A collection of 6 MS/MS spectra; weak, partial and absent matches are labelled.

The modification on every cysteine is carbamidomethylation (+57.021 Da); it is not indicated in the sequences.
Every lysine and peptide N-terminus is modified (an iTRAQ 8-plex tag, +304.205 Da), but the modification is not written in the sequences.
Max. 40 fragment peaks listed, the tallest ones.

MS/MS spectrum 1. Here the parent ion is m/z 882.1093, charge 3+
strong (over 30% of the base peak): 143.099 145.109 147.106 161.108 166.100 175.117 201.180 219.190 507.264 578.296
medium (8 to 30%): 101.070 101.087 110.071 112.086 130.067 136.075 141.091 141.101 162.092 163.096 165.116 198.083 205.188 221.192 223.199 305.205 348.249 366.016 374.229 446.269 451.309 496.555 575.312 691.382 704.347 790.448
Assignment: SDALVQS[Phospho]PTDLSRSVEEASLR (prob. 0.60); alternatively SDALVQSPTDLSRS[Phospho]VEEASLR (prob. 0.15); alternatively SDALVQSPTDLS[Phospho]RSVEEASLR (prob. 0.10); alternatively SDALVQSPT[Phospho]DLSRSVEEASLR (prob. 0.05)
Measured neutral mass: 2643.306 Da
Peak annotations for the first candidate: y1 175.117; y4 446.269; y5 575.312; y6 704.347; b2 507.264; b3 578.296; b4 691.382; b5 790.448; Q immonium 101.070; R-NH3 immonium 112.086

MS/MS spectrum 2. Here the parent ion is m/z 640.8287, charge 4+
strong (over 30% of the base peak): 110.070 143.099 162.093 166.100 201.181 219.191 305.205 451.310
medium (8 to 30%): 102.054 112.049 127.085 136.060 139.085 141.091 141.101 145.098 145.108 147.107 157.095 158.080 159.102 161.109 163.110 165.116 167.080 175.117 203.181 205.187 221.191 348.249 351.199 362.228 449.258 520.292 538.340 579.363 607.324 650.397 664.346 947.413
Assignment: GSASGPSAS[Phospho]PSLM[Oxidation]LELHSK (prob. 0.60); alternatively GSASGPS[Phospho]ASPSLM[Oxidation]LELHSK (prob. 0.15); alternatively GSASGPSASPS[Phospho]LM[Oxidation]LELHSK (prob. 0.10)
Source protein: Syncrip, isoform V (Syp, A0A4D6K3P4)
Measured neutral mass: 2559.286 Da
Peak annotations for the first candidate: y1 451.310; y2 538.340; b1 362.228; b2 449.258; b3 520.292; b4 607.324; b5 664.346; E immonium 102.054; H immonium 110.070; whole tag 305.205

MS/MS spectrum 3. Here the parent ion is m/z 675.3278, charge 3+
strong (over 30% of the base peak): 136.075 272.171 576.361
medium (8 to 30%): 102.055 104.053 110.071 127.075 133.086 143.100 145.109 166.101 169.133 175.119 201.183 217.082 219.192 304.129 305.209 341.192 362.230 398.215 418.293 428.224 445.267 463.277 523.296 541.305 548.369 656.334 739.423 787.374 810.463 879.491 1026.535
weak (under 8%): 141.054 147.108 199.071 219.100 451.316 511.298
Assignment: GTLYASELMDISS[Phospho]PR (prob. 0.95)
Elemental formula: C77[13C]7H139N21[15N]O31PS
Intensity explained: 72%
Cleavages seen: 8 of 14
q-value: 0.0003
Source protein: Microcephalin, isoform D (MCPH1, E1JH39)
Measured neutral mass: 2022.962 Da
Stretches of unproven order: S6-E7, L8-S13
Peak annotations: y1 175.119; y2 272.171; b1 362.230; b2 463.277; b3 576.361; b4 739.423; b5 810.463; b7 1026.535; y3-H3PO4 341.192; y4-H3PO4 428.224; y5-H3PO4 541.305; y6-H3PO4 656.334; y7-H3PO4 787.374; b2-H2O 445.267; b6-H2O 879.491; a3 548.369; int(SE-H2O) 199.071; int(SE) 217.082; E immonium 102.055; M immonium 104.053; Y immonium 136.075; whole tag 305.209

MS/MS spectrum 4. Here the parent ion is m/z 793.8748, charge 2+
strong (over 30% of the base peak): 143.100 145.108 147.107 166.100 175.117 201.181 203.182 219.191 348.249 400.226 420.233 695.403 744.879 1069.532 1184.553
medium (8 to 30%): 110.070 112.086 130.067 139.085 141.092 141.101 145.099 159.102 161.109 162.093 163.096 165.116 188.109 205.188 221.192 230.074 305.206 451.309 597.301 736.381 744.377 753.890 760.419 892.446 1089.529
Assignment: DGSASGIGAS[Phospho]PQR (prob. 0.55); alternatively DGSAS[Phospho]GIGASPQR (prob. 0.25); alternatively DGS[Phospho]ASGIGASPQR (prob. 0.15)
Source protein: Protein mini spindles (msps, Q9VEZ3)
Measured neutral mass: 1585.735 Da
Peak annotations for the first candidate: y1 175.117; y3 400.226; b1 420.233; y6-H3PO4 597.301; y12-H3PO4 1069.532; b10-H3PO4 1089.529; parent-H3PO4^2 744.879; R-NH3 immonium 112.086

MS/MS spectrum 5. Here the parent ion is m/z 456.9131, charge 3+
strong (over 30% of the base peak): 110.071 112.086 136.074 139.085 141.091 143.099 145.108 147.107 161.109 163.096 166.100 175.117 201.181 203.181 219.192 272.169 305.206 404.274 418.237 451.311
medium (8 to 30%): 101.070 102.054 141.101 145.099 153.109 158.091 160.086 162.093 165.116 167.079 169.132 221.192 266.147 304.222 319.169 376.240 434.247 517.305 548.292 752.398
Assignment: VPSS[Phospho]PVVSGR (prob. 0.75); alternatively VPS[Phospho]SPVVSGR (prob. 0.15)
Source protein: Protein HBS1 (HBS1, Q9W074)
Measured neutral mass: 1367.717 Da
Peak annotations for the first candidate: y1 175.117; y3 319.169; y3^2 160.086; y4 418.237; y5 517.305; b1 404.274; y1-NH3 158.091; R-NH3 immonium 112.086

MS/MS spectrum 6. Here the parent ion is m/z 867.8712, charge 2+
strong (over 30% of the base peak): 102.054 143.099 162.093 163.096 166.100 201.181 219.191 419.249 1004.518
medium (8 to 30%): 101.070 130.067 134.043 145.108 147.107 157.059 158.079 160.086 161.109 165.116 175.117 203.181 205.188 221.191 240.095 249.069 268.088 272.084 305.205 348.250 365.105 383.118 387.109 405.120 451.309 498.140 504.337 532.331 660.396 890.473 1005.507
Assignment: NLQTENVES[Phospho]SDD (prob. 0.60); alternatively NLQTENVESS[Phospho]DD (prob. 0.40)
Source protein: Large ribosomal subunit protein eL31 (RpL31, Q9V597)
Measured neutral mass: 1733.728 Da
Peak annotations for the first candidate: y1 134.043; y2 249.069; b1 419.249; b2 532.331; b3 660.396; b5 890.473; b6 1004.518; y4-H3PO4 405.120; a2 504.337; Q immonium 101.070; E immonium 102.054

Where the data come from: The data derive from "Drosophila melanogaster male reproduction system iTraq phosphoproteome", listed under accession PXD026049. The sample derives from Drosophila melanogaster. Sample details: material: male reproductive system (testis, accessory gland, ejaculatory duct, ejaculatory bulb); extract: TiO2 phosphopeptide enrichment; mixed conditions: Wolbachia wMel-infected and uninfected males, 3 replicates each. Proteins were cut into peptides with trypsin. Data were collected with HCD fragmentation on Q Exactive HF.